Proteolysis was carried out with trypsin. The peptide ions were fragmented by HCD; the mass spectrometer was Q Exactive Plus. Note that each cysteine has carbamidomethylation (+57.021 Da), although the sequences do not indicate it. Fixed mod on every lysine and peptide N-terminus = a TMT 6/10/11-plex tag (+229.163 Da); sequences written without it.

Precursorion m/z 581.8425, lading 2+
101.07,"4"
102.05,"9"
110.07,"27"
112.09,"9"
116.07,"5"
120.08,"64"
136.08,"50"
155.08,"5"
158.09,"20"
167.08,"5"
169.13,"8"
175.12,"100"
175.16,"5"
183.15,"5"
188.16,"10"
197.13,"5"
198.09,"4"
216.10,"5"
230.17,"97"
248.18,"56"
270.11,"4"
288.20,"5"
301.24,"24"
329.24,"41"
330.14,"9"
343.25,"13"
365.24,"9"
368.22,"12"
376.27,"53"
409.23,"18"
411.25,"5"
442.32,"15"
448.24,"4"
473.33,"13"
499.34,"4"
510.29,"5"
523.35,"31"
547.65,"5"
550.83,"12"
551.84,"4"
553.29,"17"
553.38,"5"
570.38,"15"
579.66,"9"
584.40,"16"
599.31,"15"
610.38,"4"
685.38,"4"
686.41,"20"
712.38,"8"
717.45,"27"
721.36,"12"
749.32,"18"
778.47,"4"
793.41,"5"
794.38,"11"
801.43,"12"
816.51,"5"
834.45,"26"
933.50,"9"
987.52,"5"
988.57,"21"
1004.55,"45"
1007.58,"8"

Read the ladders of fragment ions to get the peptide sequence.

For the precursor at m/z 581.8425 in charge state 2+, the neutral mass is 1161.670 Da.

We read the y series from the C-terminus, starting from water plus a proton (19.018):
y1 175.12: +156.10 = R
y? 721.36: +546.24 = a gap of unknown composition
y? 834.45: +113.09 = L/I
Last y ion to whole peptide (MH+): 328.23 = V with the terminal +229.16

The b ladder begins at 1.007 (a proton) and is read from the N-terminus:
b1 329.24: +328.23 = V with the terminal +229.16
b2 442.32: +113.08 = L/I
b3 499.34: +57.02 = G
b4 570.38: +71.04 = A
b5 717.45: +147.07 = F
b6 816.51: +99.06 = V
b8 988.57: +172.06 = a gap consistent with D + G
MH+ less water exceeds the last b ion by 156.10, corresponding to R

Sequence with mass gaps: VLGAFV<gap 172.06>R. Read L as L or I.

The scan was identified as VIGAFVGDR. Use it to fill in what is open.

Gap 172.06 -> GD (172.048)
Total: 1161.671 Da calculated, 1161.670 Da from the precursor.

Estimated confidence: 99%
Fragment annotation:
112.09: immonium R-NH3
120.08: immonium F
158.09: y1-NH3
175.12: y1
230.17: whole tag
301.24: a1
329.24: b1
330.14: y3-NH3
442.32: b2
499.34: b3
570.38: b4
717.45: b5
721.36: y7
816.51: b6
834.45: y8
988.57: b8